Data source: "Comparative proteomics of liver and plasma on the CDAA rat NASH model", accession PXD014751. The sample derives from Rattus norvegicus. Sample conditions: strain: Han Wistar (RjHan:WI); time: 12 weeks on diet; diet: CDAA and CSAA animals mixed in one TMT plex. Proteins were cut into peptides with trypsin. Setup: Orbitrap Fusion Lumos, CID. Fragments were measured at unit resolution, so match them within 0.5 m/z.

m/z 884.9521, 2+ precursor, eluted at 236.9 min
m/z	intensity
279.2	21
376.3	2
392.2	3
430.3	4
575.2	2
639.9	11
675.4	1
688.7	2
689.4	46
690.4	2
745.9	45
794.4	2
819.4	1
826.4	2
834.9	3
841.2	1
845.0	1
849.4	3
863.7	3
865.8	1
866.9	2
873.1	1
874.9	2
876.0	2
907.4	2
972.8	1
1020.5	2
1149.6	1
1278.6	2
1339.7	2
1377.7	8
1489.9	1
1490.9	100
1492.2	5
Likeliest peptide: (+229.16)-SIPYGC(+57.02)LEEVIPY
Reliability: 0.99
Modified residues: a TMT 6/10/11-plex tag on the N-terminus and carbamidomethylation on C6; Molecular formula: C79[13C]4H126N15[15N]O24S; Theoretical neutral mass: 1767.8956 Da; Share of listed intensity explained: 54%; Protein: Hydroxyproline dehydrogenase (Prodh2, Q2V057); Position in protein: 409-421; Observed mass: 1767.890 Da
Fragment matches:
- 279.2: y2
- 392.2: y3
- 430.3: b2
- 639.9: b9(2+)
- 907.4: b6
- 1149.6: b8
- 1278.6: b9
- 1339.7: y11
- 1377.7: b10
- 1490.9: b11